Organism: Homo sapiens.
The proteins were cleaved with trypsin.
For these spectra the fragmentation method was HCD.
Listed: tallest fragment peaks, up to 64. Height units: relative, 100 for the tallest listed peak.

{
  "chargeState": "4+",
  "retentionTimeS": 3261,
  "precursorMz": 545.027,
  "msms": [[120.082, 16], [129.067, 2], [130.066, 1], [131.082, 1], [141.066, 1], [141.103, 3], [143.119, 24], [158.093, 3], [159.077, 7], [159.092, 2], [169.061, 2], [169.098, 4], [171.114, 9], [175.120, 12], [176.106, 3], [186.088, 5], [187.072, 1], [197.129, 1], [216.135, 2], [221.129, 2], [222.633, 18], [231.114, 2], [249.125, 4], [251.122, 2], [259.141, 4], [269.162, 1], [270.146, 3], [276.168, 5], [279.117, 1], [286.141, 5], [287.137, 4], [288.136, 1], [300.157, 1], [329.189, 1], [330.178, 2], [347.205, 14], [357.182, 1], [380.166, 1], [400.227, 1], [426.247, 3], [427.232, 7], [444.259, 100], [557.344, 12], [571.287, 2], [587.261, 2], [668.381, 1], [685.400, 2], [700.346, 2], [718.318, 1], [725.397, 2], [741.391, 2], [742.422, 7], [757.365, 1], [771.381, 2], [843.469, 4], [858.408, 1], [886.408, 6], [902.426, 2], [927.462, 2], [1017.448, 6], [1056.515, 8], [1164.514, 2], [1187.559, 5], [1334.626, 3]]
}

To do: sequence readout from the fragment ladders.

The 4+ precursor ion, m/z 545.027, has neutral mass 2176.079 Da.

For the y series, read from the C-terminus and start from water plus a proton (19.018):
y1 175.120: +156.102 = R
y2 276.168: +101.048 = T
y3 347.205: +71.037 = A
y4 444.259: +97.054 = P
y5 557.344: +113.085 = L/I
y6 685.400: +128.056 = Q
y7 742.422: +57.022 = G
y8 843.469: +101.047 = T
From the final y ion to the full peptide (MH+): 1333.62 = a gap, left open

b-ion ladder, read starting at the N-terminus, from a single proton (1.007):
b2 171.114: +170.107 = a gap that may be A + V, or G + L/I (this step gives no order)
b3 286.141: +115.027 = D
b4 357.182: +71.041 = A
b 741.391: +384.209 = a gap, left open
b 1056.515: +315.124 = a gap that may be E + W (this step gives no order)
b 1187.559: +131.044 = M
b 1334.626: +147.067 = F

Putting the steps together: (170.107 Da)DA(384.209 Da)(315.124 Da)MFTGQLPATR. This is not a full sequence. Leu and Ile weigh the same, so both are written L.

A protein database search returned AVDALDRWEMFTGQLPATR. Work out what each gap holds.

170.107 Da is AV, whose residues add up to 170.106.
384.209 Da is LDR, whose residues add up to 384.212.
315.124 Da is WE, whose residues add up to 315.122.
Peptide mass: 2176.074 Da (calculated).

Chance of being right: 99%
Fragment annotation: 444.26 = y4, 143.12 = a2, 222.63 = y4^2+, 120.08 = imm(F), 347.21 = y3, 557.34 = y5, 175.12 = y1, 171.11 = b2, 1056.52 = b9, 427.23 = y4-NH3, 159.08 = int TG, 742.42 = y7, 1187.56 = b10, 186.09 = int GQ, 276.17 = y2, 286.14 = b3, 287.14 = int TGQ, 249.13 = int FT, 259.14 = y2-NH3, 169.10 = int PA, 843.47 = y8, 158.09 = y1-NH3, 141.10 = int PA-CO, 1334.63 = b11, 270.15 = int PAT, 426.25 = y4-H2O, 221.13 = int FT-CO, 685.40 = y6, 251.12 = int MF-CO, 231.11 = int FT-H2O, 741.39 = b7, 330.18 = y3-NH3, 159.09 = imm(W), 725.40 = y7-NH3, 587.26 = int DRWE, 131.08 = int TG-CO, 357.18 = b4, 668.38 = y6-NH3, 279.12 = int MF, 141.07 = int TG-H2O, 300.16 = int DAL, 187.07 = int DA, 380.17 = int MFT